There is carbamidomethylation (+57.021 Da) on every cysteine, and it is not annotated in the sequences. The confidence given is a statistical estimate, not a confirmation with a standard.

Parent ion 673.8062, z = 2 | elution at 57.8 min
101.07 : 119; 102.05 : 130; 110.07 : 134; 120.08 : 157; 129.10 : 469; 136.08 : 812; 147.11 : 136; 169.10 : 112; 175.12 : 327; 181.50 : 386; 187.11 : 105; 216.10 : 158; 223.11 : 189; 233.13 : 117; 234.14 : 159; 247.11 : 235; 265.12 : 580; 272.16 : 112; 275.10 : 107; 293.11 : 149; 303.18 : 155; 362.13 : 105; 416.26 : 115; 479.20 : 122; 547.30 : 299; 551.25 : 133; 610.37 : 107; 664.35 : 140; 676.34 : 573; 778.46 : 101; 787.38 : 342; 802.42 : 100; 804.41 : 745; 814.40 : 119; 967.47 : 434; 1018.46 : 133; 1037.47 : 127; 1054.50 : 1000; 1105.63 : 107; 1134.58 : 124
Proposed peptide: EYSYQEMLQR
ID confidence: almost certain
PTMs: none
Chemical formula: C58H87N15O20S
Calculated monoisotopic mass: 1345.5973 Da
Error: +0.4 ppm
Bonds covered: 8 of 9
From protein: Eukaryotic initiation factor-2 beta, putative (TGME49_235540, A0A125YH36)
Order taken from the database: E1-Y2
Ion assignments: {"101.07": "imm(Q)", "102.05": "a1", "136.08": "imm(Y)", "175.12": "y1", "265.12": "a2", "275.10": "b2-H2O", "293.11": "b2", "303.18": "y2", "362.13": "b3-H2O", "416.26": "y3", "547.30": "y4", "676.34": "y5", "787.38": "y6-NH3", "804.41": "y6", "967.47": "y7", "1037.47": "y8-NH3", "1054.50": "y8"}

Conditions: The specimen is from Toxoplasma gondii ME49. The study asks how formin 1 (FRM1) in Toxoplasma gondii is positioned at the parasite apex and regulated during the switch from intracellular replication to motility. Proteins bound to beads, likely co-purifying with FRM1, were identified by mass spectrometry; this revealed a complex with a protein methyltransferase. Sample details: strain: ME49; extract: in-gel tryptic digest. Enzyme: trypsin. Note that the instrument was Orbitrap Eclipse.